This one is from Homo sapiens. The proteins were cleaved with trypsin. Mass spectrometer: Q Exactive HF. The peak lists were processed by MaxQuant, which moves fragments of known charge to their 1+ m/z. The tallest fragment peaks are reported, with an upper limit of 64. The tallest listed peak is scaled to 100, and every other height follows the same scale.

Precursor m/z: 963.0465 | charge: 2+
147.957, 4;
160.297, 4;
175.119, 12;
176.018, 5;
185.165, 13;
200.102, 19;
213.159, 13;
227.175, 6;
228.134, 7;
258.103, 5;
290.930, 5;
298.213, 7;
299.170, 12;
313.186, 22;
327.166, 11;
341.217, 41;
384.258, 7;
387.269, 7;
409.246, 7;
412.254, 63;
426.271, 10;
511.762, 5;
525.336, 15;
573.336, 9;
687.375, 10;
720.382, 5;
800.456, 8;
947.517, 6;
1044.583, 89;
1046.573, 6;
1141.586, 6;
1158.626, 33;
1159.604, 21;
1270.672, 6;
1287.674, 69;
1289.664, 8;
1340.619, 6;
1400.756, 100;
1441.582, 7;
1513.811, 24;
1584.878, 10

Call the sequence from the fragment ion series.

Precursor: m/z 963.0465; charge: 2+; neutral mass: 1924.078 Da.

Here is the y series, read from the C-terminus and starting from water plus a proton (19.018):
y1 175.119: +156.101 = R
y3 387.269: +212.150 = maybe L/I + V; order not shown
y ion 573.336: +186.067 = maybe W, or A + D, or E + G; order not shown
y ion 687.375: +114.039 = N
y ion 800.456: +113.081 = L/I
y ion 947.517: +147.061 = F
y ion 1044.583: +97.066 = P
y ion 1158.626: +114.043 = N
y ion 1287.674: +129.048 = E
y ion 1400.756: +113.082 = L/I
y ion 1584.878: +184.122 = maybe A + L/I; order not shown
From the last y ion up to MH+: 340.21 = a stretch that the mass alone does not identify

The b ions, taken from the N-terminus, build up from a proton (1.007):
b2 213.159: +212.152 = maybe L/I + V; order not shown
b3 341.217: +128.058 = Q
b4 412.254: +71.037 = A
b5 525.336: +113.082 = L/I

So far the sequence reads {212.152}QALLENPFLN{186.067}{212.150}R, with masses in place of the unread parts. Any L could be I.

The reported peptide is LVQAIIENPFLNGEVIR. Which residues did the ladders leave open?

212.152: LV, 212.152 by calculation
186.067: GE, 186.064 by calculation
212.150: VI, 212.152 by calculation
Calculated mass 1924.078 Da; observed 1924.078 Da.

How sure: almost certain, 99%
Labelled peaks: 175.12 = y1 | 387.27 = y3 | 573.34 = y5 | 687.38 = y6 | 800.46 = y7 | 947.52 = y8 | 1044.58 = y9 | 1158.63 = y10 | 1287.67 = y11 | 1400.76 = y12 | 1513.81 = y13 | 1584.88 = y14 | 213.16 = b2 | 341.22 = b3 | 412.25 = b4 | 525.34 = b5 | 1141.59 = y10-NH3 | 185.17 = a2 | 384.26 = a4 | 200.10 = internal-QA | 227.18 = internal-II | 228.13 = internal-VQ | 298.21 = internal-AII | 299.17 = internal-VQA | 313.19 = internal-QAI | 426.27 = internal-QAII